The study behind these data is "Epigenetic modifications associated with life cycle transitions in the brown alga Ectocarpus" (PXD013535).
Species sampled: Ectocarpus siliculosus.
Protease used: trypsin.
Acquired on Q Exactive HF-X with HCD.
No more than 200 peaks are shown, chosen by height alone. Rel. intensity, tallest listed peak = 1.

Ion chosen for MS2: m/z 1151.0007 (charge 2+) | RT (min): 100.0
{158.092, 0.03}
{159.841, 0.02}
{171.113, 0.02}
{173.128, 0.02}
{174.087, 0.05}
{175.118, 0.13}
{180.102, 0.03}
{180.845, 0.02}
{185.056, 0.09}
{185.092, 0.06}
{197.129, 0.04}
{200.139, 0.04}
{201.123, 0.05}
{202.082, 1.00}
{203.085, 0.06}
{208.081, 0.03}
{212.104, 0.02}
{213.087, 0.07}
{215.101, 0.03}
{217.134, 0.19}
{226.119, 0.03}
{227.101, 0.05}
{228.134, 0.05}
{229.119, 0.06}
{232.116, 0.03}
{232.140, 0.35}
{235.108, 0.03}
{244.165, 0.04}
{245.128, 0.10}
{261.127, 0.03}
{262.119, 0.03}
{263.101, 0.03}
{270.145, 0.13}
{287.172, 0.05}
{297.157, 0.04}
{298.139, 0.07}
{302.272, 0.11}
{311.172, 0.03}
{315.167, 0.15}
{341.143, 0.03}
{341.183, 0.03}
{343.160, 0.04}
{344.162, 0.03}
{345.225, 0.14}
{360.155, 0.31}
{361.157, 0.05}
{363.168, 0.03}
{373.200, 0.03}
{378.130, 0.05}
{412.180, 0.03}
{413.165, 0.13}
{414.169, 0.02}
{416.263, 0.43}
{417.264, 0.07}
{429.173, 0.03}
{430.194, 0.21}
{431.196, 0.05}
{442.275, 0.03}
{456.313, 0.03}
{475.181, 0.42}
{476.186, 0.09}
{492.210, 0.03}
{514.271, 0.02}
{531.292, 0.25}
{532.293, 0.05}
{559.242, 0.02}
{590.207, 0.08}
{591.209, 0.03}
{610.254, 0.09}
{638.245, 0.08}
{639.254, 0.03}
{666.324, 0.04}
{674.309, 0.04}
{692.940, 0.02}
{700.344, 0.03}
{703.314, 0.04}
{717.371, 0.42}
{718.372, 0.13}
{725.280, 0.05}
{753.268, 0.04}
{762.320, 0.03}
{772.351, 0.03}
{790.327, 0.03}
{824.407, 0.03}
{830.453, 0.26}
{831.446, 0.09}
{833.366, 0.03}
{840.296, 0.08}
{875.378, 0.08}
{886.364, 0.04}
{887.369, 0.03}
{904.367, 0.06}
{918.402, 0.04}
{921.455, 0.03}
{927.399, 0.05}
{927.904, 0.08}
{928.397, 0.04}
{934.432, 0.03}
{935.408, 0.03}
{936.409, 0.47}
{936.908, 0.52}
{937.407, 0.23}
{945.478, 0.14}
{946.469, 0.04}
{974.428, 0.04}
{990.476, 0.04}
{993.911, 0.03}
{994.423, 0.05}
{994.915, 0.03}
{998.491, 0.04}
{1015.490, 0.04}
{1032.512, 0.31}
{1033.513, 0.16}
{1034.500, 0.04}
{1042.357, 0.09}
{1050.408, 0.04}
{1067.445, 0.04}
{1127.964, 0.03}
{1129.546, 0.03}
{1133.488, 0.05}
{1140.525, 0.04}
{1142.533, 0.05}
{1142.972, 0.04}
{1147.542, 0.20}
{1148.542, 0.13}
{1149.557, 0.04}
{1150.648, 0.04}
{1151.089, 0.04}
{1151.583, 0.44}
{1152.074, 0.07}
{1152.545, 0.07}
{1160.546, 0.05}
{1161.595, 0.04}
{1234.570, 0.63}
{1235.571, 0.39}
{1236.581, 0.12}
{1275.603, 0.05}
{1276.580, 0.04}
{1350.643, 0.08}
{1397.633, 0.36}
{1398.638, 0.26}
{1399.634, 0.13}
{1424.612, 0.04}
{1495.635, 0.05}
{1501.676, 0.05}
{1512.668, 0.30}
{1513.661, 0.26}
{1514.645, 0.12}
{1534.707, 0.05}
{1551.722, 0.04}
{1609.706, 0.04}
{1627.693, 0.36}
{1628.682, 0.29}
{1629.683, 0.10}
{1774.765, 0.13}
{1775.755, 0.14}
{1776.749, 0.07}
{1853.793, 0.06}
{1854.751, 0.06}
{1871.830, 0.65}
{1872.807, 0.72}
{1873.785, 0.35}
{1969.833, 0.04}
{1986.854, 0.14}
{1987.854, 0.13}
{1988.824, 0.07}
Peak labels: 158.092 is y1-17, 171.113 is internal-LG, 174.087 is a2, 175.118 is y1, 185.056 is b2-17, 185.092 is internal-DP-28, 200.139 is internal-NI-28, 201.123 is internal-ID-28, 202.082 is b2, 203.085 is b2 13C, 213.087 is internal-DP, 217.134 is internal-PF-28, 228.134 is internal-NI, 229.119 is internal-ID, 232.140 is y2, 235.108 is internal-FD-28, 245.128 is internal-PF, 263.101 is internal-FD, 287.172 is a3, 297.157 is b3-18, 298.139 is b3-17, 315.167 is b3, 343.160 is internal-NID, 345.225 is y3, 360.155 is internal-DPF, 361.157 is internal-DPF 13C, 378.130 is internal-FDD, 412.180 is b4-18, 413.165 is b4-17, 414.169 is b4-17 13C, 416.263 is y4, 417.264 is y4 13C, 430.194 is b4, 431.196 is b4 13C, 475.181 is internal-DPFD, 476.186 is internal-DPFD 13C, 514.271 is y5-17, 531.292 is y5, 532.293 is y5 13C, 638.245 is internal-PFDDY, 639.254 is internal-PFDDY 13C, 674.309 is b6, 700.344 is y6-17, 717.371 is y6, 718.372 is y6 13C, 725.280 is internal-PFDDYS, 830.453 is y7, 886.364 is b8-18, 887.369 is b8-18 13C, 904.367 is b8, 927.399 is y16-18(2+), 927.904 is y16-17(2+), 928.397 is y16-17(2+) 13C, 936.409 is y16(2+), 936.908 is y16(2+) 13C, 937.407 is y16(2+) 13C2, 945.478 is y8, 993.911 is y17(2+), 1015.490 is y9-17, 1032.512 is y9, 1033.513 is y9 13C, 1050.408 is b9-17, 1067.445 is b9, 1129.546 is y10-18, 1147.542 is y10, 1148.542 is y10 13C, 1234.570 is y11, 1235.571 is y11 13C, 1236.581 is y11 13C2, 1397.633 is y12, 1398.638 is y12 13C, 1399.634 is y12 13C2, 1495.635 is y13-17, 1512.668 is y13, 1513.661 is y13 13C, 1627.693 is y14, 1774.765 is y15, 1775.755 is y15 13C, 1776.749 is y15 13C2, 1853.793 is y16-18, 1871.830 is y16, 1969.833 is y17-17, 1986.854 is y17, 1987.854 is y17 13C
Candidate peptides:
1. SNIDPFDDYSDSDIWDALGR [99%]
Modified residues: none; Molecular formula: C100H141N25O38; Theoretical neutral mass: 2299.9869 Da; Explained intensity: 71%; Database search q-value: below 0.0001; Species: Ectocarpus siliculosus; Measured neutral mass: 2299.987 Da; Stretches of unproven order: S1-N2